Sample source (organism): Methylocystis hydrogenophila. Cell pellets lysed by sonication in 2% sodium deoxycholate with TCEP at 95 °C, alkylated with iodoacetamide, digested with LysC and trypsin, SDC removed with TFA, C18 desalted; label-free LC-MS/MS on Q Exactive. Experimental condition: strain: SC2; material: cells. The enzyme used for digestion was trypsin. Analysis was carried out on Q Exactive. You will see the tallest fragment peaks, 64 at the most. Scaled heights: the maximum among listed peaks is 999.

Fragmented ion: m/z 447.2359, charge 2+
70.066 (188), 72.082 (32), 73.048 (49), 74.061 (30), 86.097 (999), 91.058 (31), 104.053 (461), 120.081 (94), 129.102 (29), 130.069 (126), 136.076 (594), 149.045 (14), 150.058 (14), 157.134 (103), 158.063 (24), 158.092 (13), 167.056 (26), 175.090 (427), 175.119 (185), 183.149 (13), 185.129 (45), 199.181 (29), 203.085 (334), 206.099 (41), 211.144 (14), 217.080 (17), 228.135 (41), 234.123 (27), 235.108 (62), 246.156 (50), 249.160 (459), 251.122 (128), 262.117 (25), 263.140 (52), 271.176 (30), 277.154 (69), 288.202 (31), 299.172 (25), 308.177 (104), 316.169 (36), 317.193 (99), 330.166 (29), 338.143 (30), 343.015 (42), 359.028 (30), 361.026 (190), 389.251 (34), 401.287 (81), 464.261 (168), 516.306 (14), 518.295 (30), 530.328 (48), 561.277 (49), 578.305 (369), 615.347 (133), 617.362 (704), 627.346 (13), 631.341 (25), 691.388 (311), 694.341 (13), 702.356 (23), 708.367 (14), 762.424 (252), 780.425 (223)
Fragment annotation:
175.119 y1+
246.156 y2+
317.193 y3+
464.261 y4+
578.305 y5+
691.388 y6+
762.424 y7+
203.085 b2+
316.169 b3+
158.092 y1-NH3+
561.277 y5-NH3+
175.090 a2+
157.134 internal AL-CO
185.129 internal AL
228.135 internal LN
234.123 internal NF-CO
262.117 internal NF
299.172 internal ALN
86.097 imm L/I
104.053 imm M
120.081 imm F
Interpretation: MALNFAAR
Chance of being right: 0.99
Elemental formula: C39H64N12O10S | Monoisotopic mass: 892.4589 Da | Share of listed intensity explained: 51% | Bond coverage: 7 of 7